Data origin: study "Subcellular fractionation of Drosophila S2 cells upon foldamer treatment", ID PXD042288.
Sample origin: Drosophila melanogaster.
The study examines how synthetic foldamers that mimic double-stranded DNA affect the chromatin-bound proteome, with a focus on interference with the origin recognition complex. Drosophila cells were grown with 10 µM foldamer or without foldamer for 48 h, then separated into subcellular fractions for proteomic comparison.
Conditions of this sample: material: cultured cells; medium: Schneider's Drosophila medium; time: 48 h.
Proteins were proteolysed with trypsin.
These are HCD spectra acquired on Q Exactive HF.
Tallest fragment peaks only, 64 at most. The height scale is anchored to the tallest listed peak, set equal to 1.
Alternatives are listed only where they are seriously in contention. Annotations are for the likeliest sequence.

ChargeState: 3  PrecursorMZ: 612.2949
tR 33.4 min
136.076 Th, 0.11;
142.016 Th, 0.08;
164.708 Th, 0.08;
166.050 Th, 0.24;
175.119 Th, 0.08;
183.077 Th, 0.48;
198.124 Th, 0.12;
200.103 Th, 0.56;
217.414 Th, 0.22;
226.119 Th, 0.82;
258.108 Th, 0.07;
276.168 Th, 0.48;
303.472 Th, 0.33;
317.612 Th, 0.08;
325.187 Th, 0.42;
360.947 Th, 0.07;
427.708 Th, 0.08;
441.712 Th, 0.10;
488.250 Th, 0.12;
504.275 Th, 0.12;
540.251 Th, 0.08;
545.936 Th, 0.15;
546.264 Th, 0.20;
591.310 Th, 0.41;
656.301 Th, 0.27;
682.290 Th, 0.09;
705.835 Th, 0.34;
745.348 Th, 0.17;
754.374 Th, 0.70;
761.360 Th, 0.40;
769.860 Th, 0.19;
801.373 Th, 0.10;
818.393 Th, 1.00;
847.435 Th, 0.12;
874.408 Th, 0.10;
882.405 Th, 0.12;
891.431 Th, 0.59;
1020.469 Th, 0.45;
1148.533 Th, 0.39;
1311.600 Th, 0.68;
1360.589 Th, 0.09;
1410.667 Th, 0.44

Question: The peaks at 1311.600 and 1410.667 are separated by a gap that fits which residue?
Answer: gap=99.067; residue=valine (V); residue mass=99.068

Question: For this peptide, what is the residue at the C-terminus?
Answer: R = arginine.

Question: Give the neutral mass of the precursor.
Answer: That works out to 1833.863 Da: (m/z − 1.00728) × 3.

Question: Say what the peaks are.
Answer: Imm-Y = 136.076 | y1 = 175.119 | b2-NH3 = 183.077 | int(QP-CO) = 198.124 | b2 = 200.103 | int(QP) = 226.119 | int(QE) = 258.108 | y2 = 276.168 | int(PQV) = 325.187 | int(PQVY) = 488.250 | y4 = 504.275 | y5 = 591.310 | y10^2 = 656.301 | y11^2 = 705.835 | int(PQVYQE) = 745.348 | y6 = 754.374 | y12-NH3^2 = 761.360 | y12^2 = 769.860 | y13^2 = 818.393 | y7-NH3 = 874.408 | y7 = 891.431 | y8 = 1020.469 | y9 = 1148.533 | y10 = 1311.600 | y11 = 1410.667

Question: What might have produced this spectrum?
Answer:
1) AQPQVYQEHYSVETR | 99%

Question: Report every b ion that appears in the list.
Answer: b2.

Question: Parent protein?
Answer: Paxillin (Pax, Q9BPQ9), residues 79 to 93 (not unique: other genes encoding it, 1).